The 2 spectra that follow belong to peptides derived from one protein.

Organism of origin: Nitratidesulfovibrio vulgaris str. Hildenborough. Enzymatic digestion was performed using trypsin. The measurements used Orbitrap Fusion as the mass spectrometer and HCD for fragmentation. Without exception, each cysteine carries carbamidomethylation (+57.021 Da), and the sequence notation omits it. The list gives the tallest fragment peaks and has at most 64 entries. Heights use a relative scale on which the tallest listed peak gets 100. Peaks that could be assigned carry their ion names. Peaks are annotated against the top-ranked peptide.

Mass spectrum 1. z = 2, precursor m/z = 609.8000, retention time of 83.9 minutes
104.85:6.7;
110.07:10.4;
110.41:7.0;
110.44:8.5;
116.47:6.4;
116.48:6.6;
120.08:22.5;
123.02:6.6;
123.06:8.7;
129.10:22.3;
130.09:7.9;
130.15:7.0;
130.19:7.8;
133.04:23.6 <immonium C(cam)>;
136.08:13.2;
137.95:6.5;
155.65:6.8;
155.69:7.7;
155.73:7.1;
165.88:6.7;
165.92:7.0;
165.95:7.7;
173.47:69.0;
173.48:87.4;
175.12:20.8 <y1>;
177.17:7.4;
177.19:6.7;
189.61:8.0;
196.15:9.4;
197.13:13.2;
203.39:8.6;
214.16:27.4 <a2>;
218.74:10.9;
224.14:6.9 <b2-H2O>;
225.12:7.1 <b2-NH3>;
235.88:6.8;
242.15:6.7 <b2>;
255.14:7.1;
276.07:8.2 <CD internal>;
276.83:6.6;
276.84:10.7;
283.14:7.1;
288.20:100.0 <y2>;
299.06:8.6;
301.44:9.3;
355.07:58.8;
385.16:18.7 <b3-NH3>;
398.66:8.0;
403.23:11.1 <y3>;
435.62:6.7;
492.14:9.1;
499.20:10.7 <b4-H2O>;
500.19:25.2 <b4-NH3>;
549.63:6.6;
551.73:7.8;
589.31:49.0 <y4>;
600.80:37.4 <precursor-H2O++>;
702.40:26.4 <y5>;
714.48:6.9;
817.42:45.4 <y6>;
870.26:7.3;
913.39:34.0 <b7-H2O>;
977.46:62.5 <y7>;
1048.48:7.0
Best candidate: QLCDIWDLR (very strong)

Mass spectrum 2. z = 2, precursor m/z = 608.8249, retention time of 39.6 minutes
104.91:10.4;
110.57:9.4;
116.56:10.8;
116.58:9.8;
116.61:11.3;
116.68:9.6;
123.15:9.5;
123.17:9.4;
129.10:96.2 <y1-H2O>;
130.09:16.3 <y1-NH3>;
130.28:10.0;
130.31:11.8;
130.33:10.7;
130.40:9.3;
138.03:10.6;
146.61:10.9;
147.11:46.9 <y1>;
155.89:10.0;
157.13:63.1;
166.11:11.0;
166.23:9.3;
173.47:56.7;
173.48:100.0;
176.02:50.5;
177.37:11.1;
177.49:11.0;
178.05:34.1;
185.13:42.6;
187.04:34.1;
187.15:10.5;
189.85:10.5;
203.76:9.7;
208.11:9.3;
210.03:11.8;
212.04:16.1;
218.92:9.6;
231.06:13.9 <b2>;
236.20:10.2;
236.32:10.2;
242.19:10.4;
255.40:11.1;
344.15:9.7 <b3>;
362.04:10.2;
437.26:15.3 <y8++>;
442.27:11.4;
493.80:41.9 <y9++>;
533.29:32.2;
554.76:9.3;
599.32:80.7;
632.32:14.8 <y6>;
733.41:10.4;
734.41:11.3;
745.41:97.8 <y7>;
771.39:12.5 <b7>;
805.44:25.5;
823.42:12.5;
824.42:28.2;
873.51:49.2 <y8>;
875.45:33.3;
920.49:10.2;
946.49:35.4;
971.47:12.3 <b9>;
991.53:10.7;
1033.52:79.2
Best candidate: DDIKIDAEAVK (very strong)
Likely also present: ALSADQVSDLAK (2+), giving b2 185.13, y5 533.29, y8 875.45, y9 946.49, y10 1033.52

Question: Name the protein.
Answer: Sulfite reductase, dissimilatory-type subunit alpha (dsvA, P45574).

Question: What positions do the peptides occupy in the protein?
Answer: QLCDIWDLR (117-125), DDIKIDAEAVK (242-252).

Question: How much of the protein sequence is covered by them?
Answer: 20/437 residues (5%).